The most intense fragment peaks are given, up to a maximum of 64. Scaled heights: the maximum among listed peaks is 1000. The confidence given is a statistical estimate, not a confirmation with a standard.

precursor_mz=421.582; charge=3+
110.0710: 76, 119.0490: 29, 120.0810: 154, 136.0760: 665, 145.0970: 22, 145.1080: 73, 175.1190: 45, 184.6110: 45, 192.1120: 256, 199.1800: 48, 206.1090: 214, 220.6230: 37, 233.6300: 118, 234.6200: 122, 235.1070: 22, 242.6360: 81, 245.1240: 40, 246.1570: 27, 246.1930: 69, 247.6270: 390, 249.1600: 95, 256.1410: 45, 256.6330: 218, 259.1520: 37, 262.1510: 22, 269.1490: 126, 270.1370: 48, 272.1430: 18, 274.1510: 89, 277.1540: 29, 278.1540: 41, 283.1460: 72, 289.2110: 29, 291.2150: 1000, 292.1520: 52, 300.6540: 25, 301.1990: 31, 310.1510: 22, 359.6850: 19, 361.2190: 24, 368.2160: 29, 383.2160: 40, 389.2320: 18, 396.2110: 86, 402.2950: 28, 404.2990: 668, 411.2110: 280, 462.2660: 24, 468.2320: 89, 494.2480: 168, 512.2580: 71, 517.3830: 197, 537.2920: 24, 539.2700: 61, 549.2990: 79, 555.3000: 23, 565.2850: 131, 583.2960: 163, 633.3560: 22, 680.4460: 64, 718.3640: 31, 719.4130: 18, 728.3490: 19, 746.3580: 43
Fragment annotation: 110.07: Imm-H, 136.08: Imm-Y, 145.11: cleaved tag, 206.11: b2²⁺, 235.11: internal AY, 246.16: a1, 247.63: b3-H2O²⁺, 249.16: internal YL-CO, 256.63: b3²⁺, 274.15: b1, 277.15: internal YL, 283.15: b4-H2O²⁺, 291.22: y1, 292.15: b4²⁺, 310.15: internal HTA, 383.22: a2, 404.30: y2, 411.21: b2, 494.25: b3-H2O, 512.26: b3, 517.38: y3, 555.30: a4, 565.29: b4-H2O, 583.30: b4, 680.45: y4, 718.36: a5, 728.35: b5-H2O, 746.36: b5
Peptide matches:
  [+144.1021]-EHTAYLIK[+144.1021], very strong, 99%
Backbone bonds with an ion: 7 of 7 | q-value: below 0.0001 | Protein: Cytochrome b-c1 complex subunit 1, mitochondrial (Uqcrc1, Q9CZ13) | Precursor neutral mass: 1261.724 Da | Stretches of unproven order: none

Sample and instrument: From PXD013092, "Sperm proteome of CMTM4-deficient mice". The origin of the sample is Mus musculus. Experimental condition: material: sperm; itraq mix: Cmtm4 knockout and wild type. Enzyme: trypsin. Acquisition was done on Q Exactive.